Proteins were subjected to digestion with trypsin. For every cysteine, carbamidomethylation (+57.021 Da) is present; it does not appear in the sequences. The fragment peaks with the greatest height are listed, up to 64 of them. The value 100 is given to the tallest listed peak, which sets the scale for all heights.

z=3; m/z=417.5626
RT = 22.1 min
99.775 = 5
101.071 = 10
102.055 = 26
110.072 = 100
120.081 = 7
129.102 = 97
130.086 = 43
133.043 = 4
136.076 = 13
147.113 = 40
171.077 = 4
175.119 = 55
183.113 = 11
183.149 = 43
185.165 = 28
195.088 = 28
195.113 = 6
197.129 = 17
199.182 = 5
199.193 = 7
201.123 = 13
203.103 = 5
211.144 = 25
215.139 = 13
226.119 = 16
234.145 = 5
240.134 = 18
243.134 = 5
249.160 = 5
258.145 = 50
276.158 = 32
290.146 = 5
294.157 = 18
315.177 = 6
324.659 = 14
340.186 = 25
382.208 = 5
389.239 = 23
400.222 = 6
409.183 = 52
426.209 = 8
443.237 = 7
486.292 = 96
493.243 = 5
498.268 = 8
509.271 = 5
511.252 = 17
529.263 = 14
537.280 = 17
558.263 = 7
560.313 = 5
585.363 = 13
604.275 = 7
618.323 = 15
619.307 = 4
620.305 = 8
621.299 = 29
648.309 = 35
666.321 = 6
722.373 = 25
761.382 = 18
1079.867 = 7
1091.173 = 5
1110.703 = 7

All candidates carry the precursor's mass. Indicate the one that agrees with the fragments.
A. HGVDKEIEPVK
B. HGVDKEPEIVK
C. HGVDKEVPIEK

C
Matched b and y ion counts: 7 for A, 7 for B and 10 for C.

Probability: 0.99
Marked peaks: 147.113 [y1], 276.158 [y2], 389.239 [y3], 486.292 [y4], 585.363 [y5], 195.088 [b2], 294.157 [b3], 409.183 [b4], 537.280 [b5], 666.321 [b6], 129.102 [y1-H2O], 130.086 [y1-NH3], 258.145 [y2-H2O], 648.309 [b6-H2O], 324.659 [b6-H2O(2+)], 183.149 [internal PI-CO], 197.129 [internal VP], 211.144 [internal PI], 215.139 [internal IE-CO], 243.134 [internal IE], 340.186 [internal PIE], 400.222 [internal GVDK], 102.055 [immonium E], 110.072 [immonium H]